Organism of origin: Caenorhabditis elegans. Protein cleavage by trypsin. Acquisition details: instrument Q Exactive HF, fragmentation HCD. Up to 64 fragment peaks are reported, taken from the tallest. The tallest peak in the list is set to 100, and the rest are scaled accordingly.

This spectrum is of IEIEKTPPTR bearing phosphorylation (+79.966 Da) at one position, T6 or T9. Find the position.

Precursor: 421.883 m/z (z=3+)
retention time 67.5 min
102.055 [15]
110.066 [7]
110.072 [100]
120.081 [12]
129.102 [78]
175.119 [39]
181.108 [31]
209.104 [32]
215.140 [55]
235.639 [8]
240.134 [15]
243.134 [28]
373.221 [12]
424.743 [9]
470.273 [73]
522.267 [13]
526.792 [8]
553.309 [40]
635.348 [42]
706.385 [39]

The answer is T6, corresponding to IEIEKT(ph)PPTR. y4++ at 235.639, y3+ at 373.221 and y4+ at 470.273 can be matched with the modification on T6, but not with it on T9.

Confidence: 0.99
Fragment ions: 102.06: E immonium | 175.12: y1+ | 215.14: a2+ | 235.64: y4++ | 243.13: b2+ | 373.22: y3+ | 470.27: y4+ | 526.79: y9-H3PO4++ | 553.31: y5-H3PO4+